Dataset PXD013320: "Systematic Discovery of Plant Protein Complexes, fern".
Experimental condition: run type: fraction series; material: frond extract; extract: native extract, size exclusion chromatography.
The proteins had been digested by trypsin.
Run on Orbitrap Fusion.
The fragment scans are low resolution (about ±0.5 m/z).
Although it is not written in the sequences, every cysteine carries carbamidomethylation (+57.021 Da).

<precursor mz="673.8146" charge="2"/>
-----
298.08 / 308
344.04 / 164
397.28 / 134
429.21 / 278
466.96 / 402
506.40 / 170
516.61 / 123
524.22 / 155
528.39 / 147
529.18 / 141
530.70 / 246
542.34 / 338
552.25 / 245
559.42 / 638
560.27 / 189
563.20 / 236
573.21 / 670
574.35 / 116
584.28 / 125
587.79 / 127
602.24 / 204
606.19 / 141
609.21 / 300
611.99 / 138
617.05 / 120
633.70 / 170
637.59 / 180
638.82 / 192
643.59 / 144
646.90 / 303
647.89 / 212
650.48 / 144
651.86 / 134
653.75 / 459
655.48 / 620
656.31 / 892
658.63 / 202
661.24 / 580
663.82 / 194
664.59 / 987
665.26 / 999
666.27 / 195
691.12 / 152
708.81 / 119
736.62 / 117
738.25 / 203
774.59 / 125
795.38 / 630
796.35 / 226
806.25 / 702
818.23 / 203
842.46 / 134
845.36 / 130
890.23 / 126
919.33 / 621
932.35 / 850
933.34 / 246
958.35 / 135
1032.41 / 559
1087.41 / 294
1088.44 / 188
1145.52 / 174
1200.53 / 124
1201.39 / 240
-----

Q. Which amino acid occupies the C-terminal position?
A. Lysine (K).

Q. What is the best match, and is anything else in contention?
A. (+42.01)-ADSVHGGYEELK
Assignment confidence: 99%

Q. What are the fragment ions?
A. b3-18 (298.08); y8^2+ (466.96); a5 (524.22); b5 (552.25); b6 (609.21); precursor-18^2+ (665.26); y6 (738.25); y7 (795.38); y7 M+1 (796.35); y8 (932.35); y8 M+1 (933.34); b9 (958.35); b10 (1087.41); b10 M+1 (1088.44); b11 (1200.53)

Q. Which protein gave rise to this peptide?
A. Uncharacterized protein (KP509_18G061400, A0A8T2STD7), residues 2 to 13.

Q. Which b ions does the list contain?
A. b5, b6, b9, b10 and b11.